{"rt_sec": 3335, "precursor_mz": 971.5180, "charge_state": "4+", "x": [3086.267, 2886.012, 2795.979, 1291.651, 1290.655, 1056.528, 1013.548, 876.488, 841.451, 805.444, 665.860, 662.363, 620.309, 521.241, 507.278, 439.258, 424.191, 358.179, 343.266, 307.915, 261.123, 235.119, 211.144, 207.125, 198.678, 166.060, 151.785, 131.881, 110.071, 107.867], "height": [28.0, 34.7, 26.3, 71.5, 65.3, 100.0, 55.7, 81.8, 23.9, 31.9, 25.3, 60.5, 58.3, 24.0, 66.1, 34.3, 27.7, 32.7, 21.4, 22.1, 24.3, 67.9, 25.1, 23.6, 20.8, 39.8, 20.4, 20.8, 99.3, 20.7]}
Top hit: (itraq8)-QC(cam)LVAHPVNPPYYVPLVELVPHPETAPATVDR, tentative
Ions assigned:
110.071 → immonium H
207.125 → internal HP-28
211.144 → internal PL
235.119 → internal HP
261.123 → internal PY
507.278 → b6^2
521.241 → internal PPYY
620.309 → internal PPYYV
662.363 → b9^2
805.444 → b4
876.488 → b5
1013.548 → b6
1056.528 → y10
1290.655 → y12
1291.651 → y12 M+1

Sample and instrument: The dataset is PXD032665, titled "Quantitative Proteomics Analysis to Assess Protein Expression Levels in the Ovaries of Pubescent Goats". Sampled organism(s): Capra hircus. Digested with trypsin. Spectra from Q Exactive HF.